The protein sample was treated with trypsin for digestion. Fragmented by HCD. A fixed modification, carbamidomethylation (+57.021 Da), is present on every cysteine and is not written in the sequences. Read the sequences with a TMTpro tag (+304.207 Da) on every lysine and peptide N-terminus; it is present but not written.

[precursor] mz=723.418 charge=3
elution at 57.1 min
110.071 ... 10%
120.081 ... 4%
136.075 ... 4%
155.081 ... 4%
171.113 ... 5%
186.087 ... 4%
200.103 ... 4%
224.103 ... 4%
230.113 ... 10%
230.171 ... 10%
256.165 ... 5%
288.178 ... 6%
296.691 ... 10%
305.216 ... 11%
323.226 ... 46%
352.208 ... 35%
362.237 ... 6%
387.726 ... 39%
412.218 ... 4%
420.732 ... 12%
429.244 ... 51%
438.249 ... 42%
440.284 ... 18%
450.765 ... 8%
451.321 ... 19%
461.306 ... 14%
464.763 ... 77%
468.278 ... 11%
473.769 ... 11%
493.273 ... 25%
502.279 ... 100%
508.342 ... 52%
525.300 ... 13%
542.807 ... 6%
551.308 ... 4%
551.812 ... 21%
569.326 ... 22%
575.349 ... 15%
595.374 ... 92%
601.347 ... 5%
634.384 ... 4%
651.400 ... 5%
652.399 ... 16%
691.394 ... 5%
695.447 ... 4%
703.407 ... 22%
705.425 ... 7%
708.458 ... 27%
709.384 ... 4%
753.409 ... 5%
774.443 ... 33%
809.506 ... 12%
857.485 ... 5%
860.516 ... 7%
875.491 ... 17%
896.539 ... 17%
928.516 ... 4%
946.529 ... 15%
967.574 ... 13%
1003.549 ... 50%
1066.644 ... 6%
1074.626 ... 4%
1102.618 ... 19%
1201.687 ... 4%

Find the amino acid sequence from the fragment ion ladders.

The uncharged mass of the precursor at m/z 723.418 (3+) is 2167.232 Da.

y series from the C-terminal end, starting value H2O + H+ (19.018):
y1 451.321: +432.303 = K(+304.21)
y2 508.342: +57.021 = G
y3 595.374: +87.032 = S
y4 708.458: +113.084 = L/I
y5 809.506: +101.048 = T
y6 896.539: +87.033 = S
y7 967.574: +71.035 = A
y8 1066.644: +99.070 = V
From the final y ion to the full peptide (MH+): 1101.60 = an open gap

b ladder as read from the N-terminus, with a proton (1.007) as the base:
b1 362.237: +361.230 = G with the terminal +304.21
b2 461.306: +99.069 = V
b3 575.349: +114.043 = N
b4 703.407: +128.058 = Q
b5 774.443: +71.036 = A
b6 875.491: +101.048 = T
b7 946.529: +71.038 = A
b8 1003.549: +57.020 = G
b9 1102.618: +99.069 = V
b10 1201.687: +99.069 = V

matched_peptide = GVNQATAGVVASTISGK; calculated_mass = 2167.246 Da. The steps do not tell L from I, so the letters chosen there are not shown by the ladders.

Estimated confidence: 0.90
Matched peaks: int TAG = 230.11 | int GVV = 256.17 | whole tag = 305.22 | b1 = 362.24 | y1 = 451.32 | b2 = 461.31 | y2 = 508.34 | b3 = 575.35 | y3 = 595.37 | b4 = 703.41 | y4 = 708.46 | b5 = 774.44 | y5 = 809.51 | b6-H2O = 857.49 | b6 = 875.49 | y6 = 896.54 | b7-H2O = 928.52 | b7 = 946.53 | y7 = 967.57 | b8 = 1003.55 | y8 = 1066.64 | a9 = 1074.63 | b9 = 1102.62 | b10 = 1201.69